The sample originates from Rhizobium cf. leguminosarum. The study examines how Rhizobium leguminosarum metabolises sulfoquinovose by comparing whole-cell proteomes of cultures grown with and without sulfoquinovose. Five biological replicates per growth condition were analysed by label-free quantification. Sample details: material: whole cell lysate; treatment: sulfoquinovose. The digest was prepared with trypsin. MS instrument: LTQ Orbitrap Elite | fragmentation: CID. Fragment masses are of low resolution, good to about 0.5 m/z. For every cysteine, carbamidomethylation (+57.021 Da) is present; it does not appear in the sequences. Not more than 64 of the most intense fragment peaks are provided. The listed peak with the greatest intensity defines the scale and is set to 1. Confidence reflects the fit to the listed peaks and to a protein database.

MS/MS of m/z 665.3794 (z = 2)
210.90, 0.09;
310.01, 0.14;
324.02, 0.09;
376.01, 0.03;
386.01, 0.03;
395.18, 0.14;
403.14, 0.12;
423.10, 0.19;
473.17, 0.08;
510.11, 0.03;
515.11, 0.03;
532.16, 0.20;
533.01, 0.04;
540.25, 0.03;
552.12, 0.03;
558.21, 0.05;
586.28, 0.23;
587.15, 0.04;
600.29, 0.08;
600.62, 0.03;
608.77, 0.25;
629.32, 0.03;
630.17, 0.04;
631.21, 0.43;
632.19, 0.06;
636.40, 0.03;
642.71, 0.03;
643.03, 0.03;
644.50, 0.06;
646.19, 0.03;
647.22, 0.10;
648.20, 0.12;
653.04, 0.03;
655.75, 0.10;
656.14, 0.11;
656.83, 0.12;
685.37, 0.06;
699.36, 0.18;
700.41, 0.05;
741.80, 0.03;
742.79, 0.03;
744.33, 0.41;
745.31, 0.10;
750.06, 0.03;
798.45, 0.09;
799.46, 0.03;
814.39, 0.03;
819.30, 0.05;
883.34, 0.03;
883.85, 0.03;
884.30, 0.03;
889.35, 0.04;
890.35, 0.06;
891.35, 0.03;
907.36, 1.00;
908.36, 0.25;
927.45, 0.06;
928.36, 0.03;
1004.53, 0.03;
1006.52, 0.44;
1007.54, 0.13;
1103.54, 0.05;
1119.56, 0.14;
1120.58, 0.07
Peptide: LPIVYIVENNR, very high, 99%
Formula: C61H100N16O17
Monoisotopic mass: 1328.7452 Da
Mass error: -0.7 ppm
Share of listed intensity explained: 75%
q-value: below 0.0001
Neutral mass: 1328.744 Da
Order taken from the database: N9-R11
Peak identities:
  403.14 y(3)
  532.16 y(4)
  631.21 y(5)
  744.33 y(6)
  907.36 y(7)
  1006.52 y(8)
  1119.56 y(9)
  608.77 y(10)^2
  324.02 b(3)
  423.10 b(4)
  586.28 b(5)
  699.36 b(6)
  798.45 b(7)
  927.45 b(8)
  386.01 y(3)-17
  515.11 y(4)-17
  889.35 y(7)-18
  890.35 y(7)-17
  395.18 a(4)
  656.14 precursor-18^2
  533.01 y(4) 13C
  587.15 b(5) 13C
  632.19 y(5) 13C
  700.41 b(6) 13C
  745.31 y(6) 13C
  799.46 b(7) 13C
  891.35 y(7)-17 13C
  908.36 y(7) 13C
  928.36 b(8) 13C
  1007.54 y(8) 13C
  1120.58 y(9) 13C